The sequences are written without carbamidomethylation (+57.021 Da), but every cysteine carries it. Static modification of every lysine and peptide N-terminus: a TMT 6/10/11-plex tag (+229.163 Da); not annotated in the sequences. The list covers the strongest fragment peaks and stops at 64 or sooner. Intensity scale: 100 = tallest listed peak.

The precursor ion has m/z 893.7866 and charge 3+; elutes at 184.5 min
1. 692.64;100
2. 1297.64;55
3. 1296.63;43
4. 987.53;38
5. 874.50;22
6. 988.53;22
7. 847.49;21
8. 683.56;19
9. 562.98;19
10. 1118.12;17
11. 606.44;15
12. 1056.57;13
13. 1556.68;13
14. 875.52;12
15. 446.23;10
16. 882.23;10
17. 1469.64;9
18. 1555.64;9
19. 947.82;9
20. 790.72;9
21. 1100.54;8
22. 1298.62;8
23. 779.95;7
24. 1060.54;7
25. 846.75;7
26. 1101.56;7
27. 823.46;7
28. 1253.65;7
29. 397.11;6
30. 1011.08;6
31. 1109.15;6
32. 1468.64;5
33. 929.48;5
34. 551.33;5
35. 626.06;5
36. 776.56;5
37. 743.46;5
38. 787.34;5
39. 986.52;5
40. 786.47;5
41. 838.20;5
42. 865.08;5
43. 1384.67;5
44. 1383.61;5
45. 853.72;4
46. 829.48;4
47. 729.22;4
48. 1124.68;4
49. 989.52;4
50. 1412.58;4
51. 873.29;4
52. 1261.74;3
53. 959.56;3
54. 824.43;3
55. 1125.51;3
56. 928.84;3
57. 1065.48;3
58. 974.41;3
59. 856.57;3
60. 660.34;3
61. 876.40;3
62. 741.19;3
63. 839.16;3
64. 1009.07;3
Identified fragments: 446.23 = y4, 660.34 = y6 +VD, 823.46 = y7 +Y, 986.52 = y8 +Y, 1100.54 = y9 +N, 1296.63 = y11 +PV, 1468.64 = y13 +GD, 1555.64 = y14 +S, 743.46 = b5, 874.50 = b6 +M, 987.53 = b7 +I, 1124.68 = b8 +H, 562.98 = b8++, 606.44 = b9++ +S, 1383.61 = b11 +GD, 692.64 = b11++, 790.72 = b13++ +PV, 847.49 = b14++ +N, 928.84 = b15++ +Y, 683.56 = b11-H2O++, 959.56 = a7, 824.43 = y7 iso1, 875.52 = b6 iso1, 988.53 = b7 iso1, 1101.56 = y9 iso1, 1125.51 = b8 iso1, 1384.67 = b11 iso1
Candidate: FVD[-18.0106]GLMIHSGDPVNYYVDTAVR (85%)
Mods: dehydration on D3
Formula: C119[13C]4H184N29[15N]O35S
Precursor mass error: +0.5 ppm
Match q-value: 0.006
Measured neutral mass: 2678.338 Da
Residues the ladder does not order: F1-L5, G10-D11, P12-V13, V17-D18, T19-R22

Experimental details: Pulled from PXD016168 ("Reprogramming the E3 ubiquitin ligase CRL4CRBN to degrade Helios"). Sample species: Homo sapiens. Protein digestion was performed with trypsin. Spectra were recorded on Orbitrap Fusion Lumos using CID fragmentation. Fragments were measured at unit resolution, so match them within 0.5 m/z.